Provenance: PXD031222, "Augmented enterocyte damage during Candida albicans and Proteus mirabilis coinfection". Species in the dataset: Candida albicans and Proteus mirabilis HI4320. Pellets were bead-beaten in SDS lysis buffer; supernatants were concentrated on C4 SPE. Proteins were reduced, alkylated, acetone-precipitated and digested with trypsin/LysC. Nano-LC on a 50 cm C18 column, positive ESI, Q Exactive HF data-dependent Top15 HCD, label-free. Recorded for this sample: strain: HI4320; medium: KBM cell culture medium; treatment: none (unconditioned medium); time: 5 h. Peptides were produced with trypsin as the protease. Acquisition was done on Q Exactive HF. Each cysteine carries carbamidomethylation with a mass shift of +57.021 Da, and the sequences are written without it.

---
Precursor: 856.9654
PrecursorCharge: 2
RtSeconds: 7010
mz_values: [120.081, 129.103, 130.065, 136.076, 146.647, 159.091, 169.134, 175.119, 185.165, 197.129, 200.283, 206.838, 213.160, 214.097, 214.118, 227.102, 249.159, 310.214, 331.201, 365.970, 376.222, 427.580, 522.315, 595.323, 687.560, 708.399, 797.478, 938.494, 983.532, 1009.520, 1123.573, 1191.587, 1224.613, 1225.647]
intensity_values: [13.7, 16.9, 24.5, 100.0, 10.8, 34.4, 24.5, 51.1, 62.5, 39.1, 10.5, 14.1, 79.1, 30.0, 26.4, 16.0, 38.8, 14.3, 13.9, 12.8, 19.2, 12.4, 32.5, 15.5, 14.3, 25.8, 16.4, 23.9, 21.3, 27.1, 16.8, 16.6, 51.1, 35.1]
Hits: {"LVYITNATEIGTVYR": 0.99}
PTMs: none
Formula: C78H125N19O24
Calculated mass: 1711.9145 Da
Error: +1.0 ppm
Matched intensity: 49%
Organism: Proteus mirabilis
Measured neutral mass: 1711.916 Da
Stretches of unproven order: L1-V2, T8-E9, G11-Y14
Peak annotations: y1 (175.119) | y5 (595.323) | y6 (708.399) | y8 (938.494) | y9 (1009.520) | y10 (1123.573) | y11 (1224.613) | b2 (213.160) | b3 (376.222) | a2 (185.165) | Y immonium (136.076)